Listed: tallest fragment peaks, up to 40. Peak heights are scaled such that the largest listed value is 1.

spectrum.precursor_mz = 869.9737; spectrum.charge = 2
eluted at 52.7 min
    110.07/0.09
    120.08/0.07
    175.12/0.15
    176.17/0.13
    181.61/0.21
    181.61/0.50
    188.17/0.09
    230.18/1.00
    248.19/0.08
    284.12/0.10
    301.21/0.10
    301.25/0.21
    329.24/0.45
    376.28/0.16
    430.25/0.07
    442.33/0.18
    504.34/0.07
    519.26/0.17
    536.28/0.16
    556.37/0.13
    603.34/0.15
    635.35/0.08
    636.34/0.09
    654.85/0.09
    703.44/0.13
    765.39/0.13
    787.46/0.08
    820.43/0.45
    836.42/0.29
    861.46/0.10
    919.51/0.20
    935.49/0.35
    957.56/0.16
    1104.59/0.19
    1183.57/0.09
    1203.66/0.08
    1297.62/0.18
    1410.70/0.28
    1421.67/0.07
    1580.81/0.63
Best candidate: [+229.1629]-VINFTDANVPYTR (confidence 0.99)
PTMs: a TMT 6/10/11-plex tag on the N-terminus; Chemical formula: C76[13C]4H124N19[15N]O23; Theoretical neutral mass: 1737.9253 Da; Bonds covered: 8 of 12; Protein: UDP-galactopyranose mutase (glf, P37747); Protein positions: 266-278; Neutral mass: 1737.933 Da; Order not fixed by the main ion series: T5-D6, A7-N8, P10-T12
Marked peaks: 120.08 = immonium F | 175.12 = y1 | 442.33 = b2 | 519.26 = y4-NH3 | 536.28 = y4 | 556.37 = b3 | 635.35 = y5 | 703.44 = b4 | 787.46 = b5-NH3 | 820.43 = y7 | 861.46 = precursor-NH3++ | 919.51 = b6 | 1104.59 = b8 | 1183.57 = y10 | 1203.66 = b9 | 1297.62 = y11 | 1410.70 = y12

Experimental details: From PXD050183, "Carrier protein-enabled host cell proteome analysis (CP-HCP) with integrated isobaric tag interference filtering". The sample analysed here came from Escherichia coli. Sample details: strain: DH5-alpha; material: cell lysate digest; medium: LB broth. Proteins were proteolysed with trypsin. MS/MS on Orbitrap Fusion, fragmentation by HCD.